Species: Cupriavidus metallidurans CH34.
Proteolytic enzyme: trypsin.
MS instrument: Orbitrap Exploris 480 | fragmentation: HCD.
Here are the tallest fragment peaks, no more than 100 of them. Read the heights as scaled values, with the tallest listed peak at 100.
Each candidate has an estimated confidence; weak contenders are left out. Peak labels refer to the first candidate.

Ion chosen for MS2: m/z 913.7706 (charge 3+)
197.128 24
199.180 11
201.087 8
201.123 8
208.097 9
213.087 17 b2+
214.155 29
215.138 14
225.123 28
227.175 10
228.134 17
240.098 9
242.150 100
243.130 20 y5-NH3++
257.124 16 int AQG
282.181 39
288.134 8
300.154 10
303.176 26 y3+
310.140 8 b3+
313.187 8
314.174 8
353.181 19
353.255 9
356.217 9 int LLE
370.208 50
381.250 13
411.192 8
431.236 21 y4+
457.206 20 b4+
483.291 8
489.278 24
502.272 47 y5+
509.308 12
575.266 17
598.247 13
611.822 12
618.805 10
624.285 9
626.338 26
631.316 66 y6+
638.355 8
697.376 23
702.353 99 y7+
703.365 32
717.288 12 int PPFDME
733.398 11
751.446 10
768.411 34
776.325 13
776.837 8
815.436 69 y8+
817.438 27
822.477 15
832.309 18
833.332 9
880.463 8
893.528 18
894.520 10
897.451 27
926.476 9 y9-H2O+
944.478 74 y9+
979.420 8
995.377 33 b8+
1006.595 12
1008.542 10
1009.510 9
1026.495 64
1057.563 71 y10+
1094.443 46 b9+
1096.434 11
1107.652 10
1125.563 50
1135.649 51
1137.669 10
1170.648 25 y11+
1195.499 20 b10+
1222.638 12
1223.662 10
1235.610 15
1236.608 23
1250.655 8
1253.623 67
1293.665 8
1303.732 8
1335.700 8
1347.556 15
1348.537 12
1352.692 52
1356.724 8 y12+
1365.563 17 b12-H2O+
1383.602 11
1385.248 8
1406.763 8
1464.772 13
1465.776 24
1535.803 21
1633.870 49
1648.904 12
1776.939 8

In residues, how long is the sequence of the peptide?
24 residues.

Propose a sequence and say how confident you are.
DPPFDMEYVTSTWLLELAEAQGAR [0.99]
Probable second peptide in the scan: LQQLADVDPGLRDVLAALEPALVQVEEAAHSLNR (4+), giving b2+ 242.150, b3+ 370.208, b4+ 483.291, y4+ 489.278, y5+ 626.338, y6+ 697.376, y7+ 768.411, y8+ 897.451, y9+ 1026.495, y10+ 1125.563, y11+ 1253.623, y12+ 1352.692, y13+ 1465.776, y15+ 1633.870